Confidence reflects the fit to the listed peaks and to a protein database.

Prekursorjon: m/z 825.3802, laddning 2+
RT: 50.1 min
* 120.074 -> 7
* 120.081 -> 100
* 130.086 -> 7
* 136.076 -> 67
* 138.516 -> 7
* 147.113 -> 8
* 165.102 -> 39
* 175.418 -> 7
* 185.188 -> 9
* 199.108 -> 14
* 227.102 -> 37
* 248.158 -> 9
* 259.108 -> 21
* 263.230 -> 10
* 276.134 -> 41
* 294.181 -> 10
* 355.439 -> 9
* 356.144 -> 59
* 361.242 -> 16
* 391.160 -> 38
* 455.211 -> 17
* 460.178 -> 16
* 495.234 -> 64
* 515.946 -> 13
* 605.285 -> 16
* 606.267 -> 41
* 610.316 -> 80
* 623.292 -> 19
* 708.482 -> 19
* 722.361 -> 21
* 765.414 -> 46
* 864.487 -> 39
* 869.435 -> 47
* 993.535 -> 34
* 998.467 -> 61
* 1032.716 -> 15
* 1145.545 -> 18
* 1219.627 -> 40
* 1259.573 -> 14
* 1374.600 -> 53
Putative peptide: FQDNFEFIQ(+0.98)WFK
Certainty: 0.80
Could also be: FQDN(+0.98)FEFIQWFK, probability 0.05; other, probability 0.15
Taxon: Homo sapiens | Precursor neutral mass: 1648.746 Da
Matched peaks (best match): 120.08 = immonium F; 276.13 = b2; 391.16 = b3; 259.11 = b2-17; 294.18 = y2; 147.11 = y1; 130.09 = y1-17

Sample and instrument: The biological material was derived from Homo sapiens. The digestion used trypsin. Fragmentation used: HCD.